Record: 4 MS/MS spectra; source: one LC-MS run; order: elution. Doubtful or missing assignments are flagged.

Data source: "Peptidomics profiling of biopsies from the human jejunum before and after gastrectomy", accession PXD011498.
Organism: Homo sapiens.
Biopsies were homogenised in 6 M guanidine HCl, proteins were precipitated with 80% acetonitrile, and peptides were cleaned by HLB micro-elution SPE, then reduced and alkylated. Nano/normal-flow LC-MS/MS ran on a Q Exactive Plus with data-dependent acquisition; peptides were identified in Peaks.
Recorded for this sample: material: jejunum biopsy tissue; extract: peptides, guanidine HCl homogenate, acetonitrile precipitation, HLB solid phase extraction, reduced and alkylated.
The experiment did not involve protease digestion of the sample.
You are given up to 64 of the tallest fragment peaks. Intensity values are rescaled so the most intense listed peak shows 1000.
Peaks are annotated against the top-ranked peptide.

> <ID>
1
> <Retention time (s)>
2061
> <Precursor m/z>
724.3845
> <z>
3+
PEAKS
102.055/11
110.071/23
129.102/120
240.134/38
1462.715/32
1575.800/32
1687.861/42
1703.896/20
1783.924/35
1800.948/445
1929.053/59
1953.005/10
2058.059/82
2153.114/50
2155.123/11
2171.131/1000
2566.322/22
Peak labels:
immonium E: 102.055
immonium H: 110.071
y12: 1462.715
y13: 1575.800
y14: 1703.896
y15-NH3: 1783.924
y15: 1800.948
y16: 1929.053
b16: 1953.005
precursor: 2171.131
Plausible peptides:
1. (ac)-AEKPKLHYSNIRGRMESI | very likely
Modified residues: acetylation on the N-terminus; Calculated mass: 2170.1317 Da; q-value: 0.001; Neutral mass: 2170.132 Da; Stretches of unproven order: A1-E2, H7-E16, S17-I18

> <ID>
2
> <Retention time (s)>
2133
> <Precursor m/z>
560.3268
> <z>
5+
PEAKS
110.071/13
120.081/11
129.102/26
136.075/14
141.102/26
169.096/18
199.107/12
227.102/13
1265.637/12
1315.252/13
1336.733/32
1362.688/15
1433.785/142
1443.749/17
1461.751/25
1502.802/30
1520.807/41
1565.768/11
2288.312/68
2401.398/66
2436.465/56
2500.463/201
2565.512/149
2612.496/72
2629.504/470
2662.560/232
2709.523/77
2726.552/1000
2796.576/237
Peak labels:
immonium H: 110.071
a2: 141.102
b2: 169.096
int PE-CO: 199.107
int PE: 227.102
y22++: 1315.252
y19: 2288.312
y20: 2401.398
y21-CH4SO: 2436.465
y21: 2500.463
y22-CH4SO: 2565.512
y22-NH3: 2612.496
y22: 2629.504
y23-CH4SO: 2662.560
y23-NH3: 2709.523
y23: 2726.552
Plausible peptides:
1. APEVLPKPRMRGLLARRLRNHM(ox)AV | long shot
2. APEVLPKPRM(ox)RGLLARRLRNHMAV | long shot
Neutral mass: 2796.598 Da

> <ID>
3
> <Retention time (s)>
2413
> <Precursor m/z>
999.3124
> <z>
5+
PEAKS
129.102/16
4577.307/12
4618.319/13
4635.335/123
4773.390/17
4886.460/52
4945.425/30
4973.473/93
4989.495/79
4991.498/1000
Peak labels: no assignments
Plausible peptides: not identified
Neutral mass: 4991.526 Da

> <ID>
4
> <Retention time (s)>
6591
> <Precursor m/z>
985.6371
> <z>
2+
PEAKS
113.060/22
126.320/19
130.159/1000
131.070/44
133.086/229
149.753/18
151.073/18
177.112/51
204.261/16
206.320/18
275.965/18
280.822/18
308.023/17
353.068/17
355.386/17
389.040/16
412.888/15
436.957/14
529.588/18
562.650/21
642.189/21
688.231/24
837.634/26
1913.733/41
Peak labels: no assignments
Plausible peptides: unidentified
Neutral mass: 1969.260 Da